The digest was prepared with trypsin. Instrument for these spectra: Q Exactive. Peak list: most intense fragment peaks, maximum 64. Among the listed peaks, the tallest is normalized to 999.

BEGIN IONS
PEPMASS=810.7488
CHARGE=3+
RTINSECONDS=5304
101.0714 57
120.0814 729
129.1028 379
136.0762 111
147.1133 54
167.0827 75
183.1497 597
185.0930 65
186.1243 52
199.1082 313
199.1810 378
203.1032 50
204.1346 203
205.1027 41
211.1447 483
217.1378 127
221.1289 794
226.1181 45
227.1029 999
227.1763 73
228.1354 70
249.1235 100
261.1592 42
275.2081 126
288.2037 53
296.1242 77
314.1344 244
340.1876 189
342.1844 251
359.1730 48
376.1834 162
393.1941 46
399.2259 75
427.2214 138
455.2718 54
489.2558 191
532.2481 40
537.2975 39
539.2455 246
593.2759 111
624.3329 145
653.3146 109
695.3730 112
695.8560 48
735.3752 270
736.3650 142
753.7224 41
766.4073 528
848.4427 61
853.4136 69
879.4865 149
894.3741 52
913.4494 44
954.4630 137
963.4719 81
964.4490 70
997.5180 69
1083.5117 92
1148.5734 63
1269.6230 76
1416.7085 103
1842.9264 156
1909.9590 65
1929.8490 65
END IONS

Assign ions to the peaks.
y1 +K 147.1133; y2 +K 275.2081; y4 +FD 537.2975; y5 +S 624.3329; y6 +A 695.3730; y7 +A 766.4073; y8 +I 879.4865; y11 +ENF 1269.6230; y12 +F 1416.7085; y16 1842.9264; b2 +TF 249.1235; y1-H2O 129.1028; y16-NH3++ 913.4494; a2 221.1289; internal PSE-H2O 296.1242; internal PSE 314.1344; internal PEI 340.1876; internal PEIPSE 653.3146; F immonium 120.0814

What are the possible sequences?
TFPEIPSEIFENFIAASFDKK (0.99)

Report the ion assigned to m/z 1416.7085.
The m/z 1416.7085 peak is y12, meaning the last 12 residues (FENFIAASFDKK), charge 1+.

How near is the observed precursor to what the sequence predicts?
From the calculated m/z, 810.7458, an error of +3.7 ppm follows.

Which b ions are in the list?
b2.

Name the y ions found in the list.
y1, y2, y4, y5, y6, y7, y8, y11, y12 and y16.